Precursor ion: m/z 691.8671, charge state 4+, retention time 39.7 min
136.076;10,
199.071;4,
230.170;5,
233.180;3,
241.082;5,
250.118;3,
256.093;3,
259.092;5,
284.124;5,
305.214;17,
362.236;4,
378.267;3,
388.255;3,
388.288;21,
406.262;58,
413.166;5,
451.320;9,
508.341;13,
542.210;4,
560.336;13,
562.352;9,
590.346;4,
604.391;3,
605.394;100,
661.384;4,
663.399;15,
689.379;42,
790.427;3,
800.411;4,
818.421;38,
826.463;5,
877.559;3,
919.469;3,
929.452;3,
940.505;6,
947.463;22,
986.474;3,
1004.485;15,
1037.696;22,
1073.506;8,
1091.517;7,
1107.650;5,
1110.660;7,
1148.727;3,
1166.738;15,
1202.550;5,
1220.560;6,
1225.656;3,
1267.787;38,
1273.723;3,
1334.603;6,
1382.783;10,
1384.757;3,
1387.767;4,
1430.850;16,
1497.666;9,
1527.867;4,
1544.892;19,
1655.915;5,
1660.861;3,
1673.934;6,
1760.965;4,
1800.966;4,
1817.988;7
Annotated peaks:
mz,ion
605.39,y3
406.26,b1
689.38,b4
818.42,b5
1267.79,y6
947.46,b6
1037.70,y4
1544.89,y8
305.21,intact tag
1430.85,y7
1166.74,y5
663.40,int TEK[TMTpro]
1004.49,b7
560.34,b3
508.34,y2
136.08,immonium Y
562.35,int EK[TMTpro]
1497.67,b11
451.32,y1
1073.51,b8-H2O
1817.99,y11
1091.52,b8
1673.93,y9
1334.60,b10
1220.56,b9
284.12,int PGE
413.17,int PGEE
826.46,int YTEK[TMTpro]
259.09,int EE
241.08,int EE-H2O
1655.92,y9-H2O
1202.55,b9-H2O
661.38,a4
542.21,int PGEEE
800.41,b5-H2O
1760.97,y10
1800.97,y11-NH3
1527.87,y8-NH3
790.43,a5
378.27,a1
986.47,b7-H2O
929.45,b6-H2O
1148.73,y5-H2O
919.47,a6
Best candidate: [TMTpro]-TPGEEEGSENYTEK[TMTpro]PGK[TMTpro], probability 99%
Elemental formula: C101[13C]21H193N23[15N]6O42; Calculated monoisotopic mass: 2763.4385 Da; Explained intensity: 86%

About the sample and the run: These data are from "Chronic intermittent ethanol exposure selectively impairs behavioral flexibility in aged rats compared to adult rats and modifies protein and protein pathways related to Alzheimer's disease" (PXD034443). Sample: Rattus norvegicus. The sample: material: hippocampus; time: aged (70 weeks old at start); tmt mix: ethanol gavage and water gavage rats; fraction: 18. The protease used was trypsin. MS/MS acquired on Q Exactive HF.